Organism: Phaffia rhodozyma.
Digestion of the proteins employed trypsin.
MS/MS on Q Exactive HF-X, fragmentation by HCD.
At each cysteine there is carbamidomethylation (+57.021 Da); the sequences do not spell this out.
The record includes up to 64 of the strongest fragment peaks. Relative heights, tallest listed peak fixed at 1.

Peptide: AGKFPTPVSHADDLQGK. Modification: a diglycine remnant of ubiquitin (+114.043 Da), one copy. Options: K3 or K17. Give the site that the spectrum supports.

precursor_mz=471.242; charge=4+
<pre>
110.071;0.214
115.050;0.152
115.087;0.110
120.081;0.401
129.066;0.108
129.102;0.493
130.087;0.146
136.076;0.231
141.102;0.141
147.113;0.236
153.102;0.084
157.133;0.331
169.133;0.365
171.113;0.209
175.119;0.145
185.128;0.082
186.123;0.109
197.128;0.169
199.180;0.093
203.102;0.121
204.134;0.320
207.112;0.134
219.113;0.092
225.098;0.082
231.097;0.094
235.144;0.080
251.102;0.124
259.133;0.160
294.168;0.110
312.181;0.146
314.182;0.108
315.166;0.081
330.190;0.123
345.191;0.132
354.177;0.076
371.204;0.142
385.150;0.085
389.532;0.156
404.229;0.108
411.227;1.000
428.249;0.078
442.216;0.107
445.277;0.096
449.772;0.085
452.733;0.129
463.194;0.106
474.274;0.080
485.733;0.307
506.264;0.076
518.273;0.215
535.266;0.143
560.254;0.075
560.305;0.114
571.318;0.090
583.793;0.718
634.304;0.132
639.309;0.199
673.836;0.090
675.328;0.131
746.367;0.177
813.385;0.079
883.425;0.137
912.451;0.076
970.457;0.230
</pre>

Evidence: y(2) at 204.134, y(9)^2 at 485.733 and y(11)^2 at 583.793. Fits K3. Does not fit K17. Answer: K3 (AGK(gg)FPTPVSHADDLQGK).

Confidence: secure
Matched peaks: imm H 110.071, imm F 120.081, b(2) 129.066, y(1)-H2O 129.102, y(1)-NH3 130.087, y(1) 147.113, int(PV-CO) 169.133, y(2)-H2O 186.123, int(PV) 197.128, y(2) 204.134, int(SH) 225.098, y(3)-H2O 314.182, y(3)-NH3 315.166, b(3)-NH3 354.177, b(3) 371.204, y(11)^3 389.532, y(4)-NH3 428.249, y(8)^2 442.216, y(4) 445.277, y(9)^2 485.733, b(4) 518.273, y(10)^2 535.266, y(5) 560.305, y(11)^2 583.793, y(13)-H2O^2 673.836, y(6) 675.328, y(7) 746.367, y(8) 883.425, y(9) 970.457